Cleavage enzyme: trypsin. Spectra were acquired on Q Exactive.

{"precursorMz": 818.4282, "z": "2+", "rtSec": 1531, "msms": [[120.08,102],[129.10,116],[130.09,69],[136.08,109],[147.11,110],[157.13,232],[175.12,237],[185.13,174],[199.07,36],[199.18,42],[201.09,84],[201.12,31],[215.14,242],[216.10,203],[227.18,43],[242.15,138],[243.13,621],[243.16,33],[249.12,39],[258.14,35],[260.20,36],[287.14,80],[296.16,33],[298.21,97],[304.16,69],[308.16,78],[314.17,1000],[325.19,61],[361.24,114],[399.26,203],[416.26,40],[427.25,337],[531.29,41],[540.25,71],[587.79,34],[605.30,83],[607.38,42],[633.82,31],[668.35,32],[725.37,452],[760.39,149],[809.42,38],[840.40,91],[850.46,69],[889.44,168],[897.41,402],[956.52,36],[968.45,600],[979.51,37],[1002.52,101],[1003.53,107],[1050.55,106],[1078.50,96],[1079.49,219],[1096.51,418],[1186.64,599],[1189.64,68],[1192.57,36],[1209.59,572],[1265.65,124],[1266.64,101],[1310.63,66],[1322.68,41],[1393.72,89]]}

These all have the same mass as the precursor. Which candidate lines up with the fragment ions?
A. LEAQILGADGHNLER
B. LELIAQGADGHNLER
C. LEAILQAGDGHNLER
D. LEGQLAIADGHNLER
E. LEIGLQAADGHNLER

C, which is LEAILQAGDGHNLER.

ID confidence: 99%
Peak labels: int. AI-CO = 157.13, y1 = 175.12, int. AI = 185.13, int. IL-CO = 199.18, int. EA = 201.09, a2 = 215.14, int. IL = 227.18, int. LQ = 242.15, b2 = 243.13, y2-NH3 = 287.14, b3-H2O = 296.16, int. AIL = 298.21, y2 = 304.16, b3 = 314.17, a4 = 399.26, b4 = 427.25, y4 = 531.29, y10-NH3^2 = 540.25, y11^2 = 605.30, y5 = 668.35, y6 = 725.37, p-H2O^2 = 809.42, y7 = 840.40, y8 = 897.41, y9 = 968.45, y10-H2O = 1078.50, y10-NH3 = 1079.49, y10 = 1096.51, y11-NH3 = 1192.57, y11 = 1209.59, y12 = 1322.68, y13 = 1393.72